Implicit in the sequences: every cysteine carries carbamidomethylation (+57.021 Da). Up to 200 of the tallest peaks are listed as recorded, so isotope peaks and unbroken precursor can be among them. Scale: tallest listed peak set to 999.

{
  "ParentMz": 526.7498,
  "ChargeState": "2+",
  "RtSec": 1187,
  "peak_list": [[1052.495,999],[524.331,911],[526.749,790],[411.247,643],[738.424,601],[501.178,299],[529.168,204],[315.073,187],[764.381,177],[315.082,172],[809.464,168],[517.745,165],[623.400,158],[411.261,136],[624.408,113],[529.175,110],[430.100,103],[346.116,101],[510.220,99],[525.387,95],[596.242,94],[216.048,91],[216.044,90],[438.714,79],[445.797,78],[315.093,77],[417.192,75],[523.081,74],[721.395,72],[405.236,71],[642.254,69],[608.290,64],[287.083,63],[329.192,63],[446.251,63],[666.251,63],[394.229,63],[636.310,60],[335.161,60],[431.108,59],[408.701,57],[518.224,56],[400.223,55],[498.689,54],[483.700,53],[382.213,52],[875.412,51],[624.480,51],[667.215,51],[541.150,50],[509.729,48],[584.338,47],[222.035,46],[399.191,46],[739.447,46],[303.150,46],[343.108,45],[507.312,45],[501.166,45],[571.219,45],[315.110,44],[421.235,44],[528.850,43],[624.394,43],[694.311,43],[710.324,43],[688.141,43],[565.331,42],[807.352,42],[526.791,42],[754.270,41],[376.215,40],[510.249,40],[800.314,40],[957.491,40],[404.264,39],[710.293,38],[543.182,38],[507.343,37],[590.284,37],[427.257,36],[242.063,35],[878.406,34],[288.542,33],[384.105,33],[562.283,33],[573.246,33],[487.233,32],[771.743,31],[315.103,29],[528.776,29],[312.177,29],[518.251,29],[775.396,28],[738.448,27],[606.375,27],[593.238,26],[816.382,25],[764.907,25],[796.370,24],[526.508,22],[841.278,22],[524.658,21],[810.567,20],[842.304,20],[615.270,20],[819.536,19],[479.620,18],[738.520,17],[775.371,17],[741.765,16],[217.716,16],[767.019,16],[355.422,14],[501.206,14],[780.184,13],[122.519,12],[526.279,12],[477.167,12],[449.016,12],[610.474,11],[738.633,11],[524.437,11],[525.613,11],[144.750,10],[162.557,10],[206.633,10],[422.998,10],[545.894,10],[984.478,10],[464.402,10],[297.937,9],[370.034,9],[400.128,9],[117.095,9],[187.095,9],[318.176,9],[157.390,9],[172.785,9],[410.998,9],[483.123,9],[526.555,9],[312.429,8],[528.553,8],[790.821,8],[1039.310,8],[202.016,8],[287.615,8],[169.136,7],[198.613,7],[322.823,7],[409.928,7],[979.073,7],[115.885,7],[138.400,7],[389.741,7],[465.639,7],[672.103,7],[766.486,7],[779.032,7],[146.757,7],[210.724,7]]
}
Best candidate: Y[+79.9663]ADVIVHR
Reliability: 99%
Monoisotopic mass: 1051.4852 Da
Error: -0.1 ppm
Share of listed intensity explained: 55%
Bonds covered: 6 of 7
Source protein: Exosome complex exonuclease RRP44 (DIS3, Q9Y2L1)
Position in protein: 782-789
Organism: Homo sapiens
Neutral mass: 1051.485 Da
Order taken from the database: H7-R8
Assignments: 312.18 is y2+ | 411.25 is y3+ | 524.33 is y4+ | 623.40 is y5+ | 738.42 is y6+ | 809.46 is y7+ | 405.24 is y7++ | 315.07 is b2+ | 430.10 is b3+ | 529.17 is b4+ | 642.25 is b5+ | 606.38 is y5-NH3+ | 721.40 is y6-NH3+ | 216.04 is a1+ | 287.08 is a2+ | 501.18 is a4+ | 517.75 is parent-H2O++ | 526.75 is parent++ | 1052.50 is parent+ | 427.26 is internal DVIV | 431.11 is b3+ M+1 | 518.25 is parent-H2O++ M+1 | 624.41 is y5+ M+1

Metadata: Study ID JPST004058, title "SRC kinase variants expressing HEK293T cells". The sample was taken from Homo sapiens. Recorded for this sample: strain: HEK293T; material: cell lysate; extract: TiO2 phosphopeptide enrichment. Cleaved with trypsin.